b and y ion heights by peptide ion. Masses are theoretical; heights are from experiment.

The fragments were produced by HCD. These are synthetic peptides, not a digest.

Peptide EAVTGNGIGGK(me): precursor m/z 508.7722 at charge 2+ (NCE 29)
<pre>
201.087(370) b(2)
218.150(20) y(2)
275.171(210) y(3)
300.155(70) b(3)
359.198(130) y(8)^2+
388.255(50) y(4)
401.203(20) b(4)
408.732(60) y(9)^2+
445.277(150) y(5)
559.320(120) y(6)
616.341(679) y(7)
717.389(999) y(8)
816.457(270) y(9)
</pre>

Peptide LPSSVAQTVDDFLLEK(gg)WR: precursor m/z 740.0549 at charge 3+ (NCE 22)
<pre>
175.119(210) y(1)
211.144(90) b(2)
298.176(40) b(3)
302.172(20) y(3)^2+
361.198(410) y(2)
366.693(50) y(4)^2+
385.208(30) b(4)
423.235(300) y(5)^2+
479.777(170) y(6)^2+
484.277(140) b(5)
553.311(110) y(7)^2+
555.314(60) b(6)
603.336(450) y(3)
610.825(60) y(8)^2+
668.338(50) y(9)^2+
683.372(130) b(7)
717.872(30) y(10)^2+
732.379(999) y(4)
768.396(70) y(11)^2+
784.420(100) b(8)
832.426(60) y(12)^2+
845.463(849) y(5)
867.944(220) y(13)^2+
883.488(70) b(9)
917.478(60) y(14)^2+
929.483(90) b(16)^2+
958.547(220) y(6)
960.994(70) y(15)^2+
998.515(60) b(10)
1004.510(220) y(16)^2+
1022.523(40) b(17)^2+
1053.037(60) y(17)^2+
1105.615(40) y(7)
1113.542(330) b(11)
1220.642(30) y(8)
1260.611(300) b(12)
1335.669(70) y(9)
1373.695(140) b(13)
1486.779(20) b(14)
1615.821(20) b(15)
</pre>

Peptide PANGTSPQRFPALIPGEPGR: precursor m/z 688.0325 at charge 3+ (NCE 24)
<pre>
169.097(107) b(2)
283.140(71) b(3)
306.659(321) y(6)^2+
329.193(71) y(3)
441.209(36) b(5)
515.257(36) y(5)
528.765(107) b(10)^2+
612.310(999) y(6)
612.810(143) b(12)^2+
669.352(535) b(13)^2+
725.394(71) y(7)
725.894(535) b(14)^2+
767.928(178) y(14)^2+
811.444(143) y(15)^2+
838.478(36) y(8)
861.968(71) y(16)^2+
890.479(143) y(17)^2+
947.500(285) y(18)^2+
983.019(71) y(19)^2+
1006.568(71) y(10)
1450.780(71) b(14)
</pre>

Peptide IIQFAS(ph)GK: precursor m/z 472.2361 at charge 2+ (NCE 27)
<pre>
147.113(180) y(1)
204.134(120) y(2)
227.175(999) b(2)
355.234(300) b(3)
359.152(80) y(6)^2+
371.133(120) y(3)
415.694(60) y(7)^2+
442.170(90) y(4)
502.302(30) b(4)
589.238(519) y(5)
717.297(180) y(6)
830.381(350) y(7)
</pre>

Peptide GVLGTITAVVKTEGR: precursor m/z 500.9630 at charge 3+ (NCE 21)
<pre>
157.097(230) b(2)
232.140(10) y(2)
270.181(90) b(3)
327.203(20) b(4)
430.253(10) y(8)^2+
462.231(10) y(4)
480.777(60) y(9)^2+
537.319(110) y(10)^2+
587.843(190) y(11)^2+
590.326(10) y(5)
616.354(999) y(12)^2+
663.885(190) b(14)^2+
672.896(999) y(13)^2+
689.394(10) y(6)
</pre>